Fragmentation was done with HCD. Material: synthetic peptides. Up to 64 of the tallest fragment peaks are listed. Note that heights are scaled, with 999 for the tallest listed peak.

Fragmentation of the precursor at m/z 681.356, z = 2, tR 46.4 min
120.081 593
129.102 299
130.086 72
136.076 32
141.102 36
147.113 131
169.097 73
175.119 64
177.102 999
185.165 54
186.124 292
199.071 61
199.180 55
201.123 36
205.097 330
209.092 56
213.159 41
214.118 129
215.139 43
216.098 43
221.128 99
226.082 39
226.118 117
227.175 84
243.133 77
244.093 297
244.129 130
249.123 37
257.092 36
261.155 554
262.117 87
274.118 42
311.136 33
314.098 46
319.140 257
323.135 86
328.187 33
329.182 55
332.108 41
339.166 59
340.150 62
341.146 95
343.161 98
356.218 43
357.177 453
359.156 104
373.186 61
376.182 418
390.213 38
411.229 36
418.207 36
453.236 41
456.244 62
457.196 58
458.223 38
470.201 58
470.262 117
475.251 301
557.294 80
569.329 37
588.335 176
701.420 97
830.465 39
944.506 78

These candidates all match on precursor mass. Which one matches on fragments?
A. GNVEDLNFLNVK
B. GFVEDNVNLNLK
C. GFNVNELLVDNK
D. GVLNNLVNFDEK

Answer: C, GFNVNELLVDNK. How many b and y ions match? 1 for A, 2 for B, 11 for C and 2 for D.

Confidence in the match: 0.99
Annotated peaks: 177.102 (a2), 120.081 (imm(F)), 261.155 (y2), 357.177 (int. NEL), 376.182 (y3), 205.097 (b2), 475.251 (y4), 129.102 (y1-H2O), 244.093 (int. NE), 186.124 (int. NV-CO), 319.140 (b3), 588.335 (y5), 147.113 (y1), 244.129 (y2-NH3), 214.118 (int. NV), 470.262 (int. NELL), 359.156 (y3-NH3), 343.161 (int. VNE), 701.420 (y6), 262.117 (int. FN), 227.175 (int. LL), 944.506 (y8), 243.133 (int. EL), 130.086 (y1-NH3), 456.244 (int. VNEL), 339.166 (int. NEL-H2O), 199.180 (int. LL-CO), 185.165 (int. LV-CO), 215.139 (int. EL-CO), 216.098 (int. NE-CO), 356.218 (int. ELL), 213.159 (int. LV), 226.082 (int. NE-H2O), 830.465 (y7), 390.213 (a4), 458.223 (y4-NH3), 418.207 (b4), 328.187 (int. LVD)